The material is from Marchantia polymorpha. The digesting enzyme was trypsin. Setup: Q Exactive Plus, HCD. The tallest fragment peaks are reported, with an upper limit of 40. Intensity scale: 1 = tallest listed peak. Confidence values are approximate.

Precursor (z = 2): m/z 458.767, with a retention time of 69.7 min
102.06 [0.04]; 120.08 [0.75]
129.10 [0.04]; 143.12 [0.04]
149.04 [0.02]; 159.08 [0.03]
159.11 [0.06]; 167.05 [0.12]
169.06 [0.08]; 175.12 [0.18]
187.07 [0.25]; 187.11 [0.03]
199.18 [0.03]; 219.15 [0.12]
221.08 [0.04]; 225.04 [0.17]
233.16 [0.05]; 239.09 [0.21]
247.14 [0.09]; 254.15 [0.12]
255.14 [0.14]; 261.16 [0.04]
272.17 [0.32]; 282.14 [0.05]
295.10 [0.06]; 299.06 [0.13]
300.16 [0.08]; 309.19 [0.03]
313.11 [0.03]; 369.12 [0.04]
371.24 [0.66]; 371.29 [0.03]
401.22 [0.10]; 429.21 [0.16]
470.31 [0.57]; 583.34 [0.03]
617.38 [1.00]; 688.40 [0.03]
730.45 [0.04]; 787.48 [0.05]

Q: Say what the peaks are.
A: y5 (617.38), immonium F (120.08), y3 (371.24), y4 (470.31), y2 (272.17), b2 (187.07), y1 (175.12), b4-H2O (429.21), y2-NH3 (255.14), FV-CO internal (219.15), FV internal (247.14), b2-H2O (169.06), b3 (300.16), b3-H2O (282.14), IF-CO internal (233.16), y7 (787.48), a1 (102.06), IF internal (261.16), y5++ (309.19), a2 (159.08)

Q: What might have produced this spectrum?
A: EGIFVVPR (very high)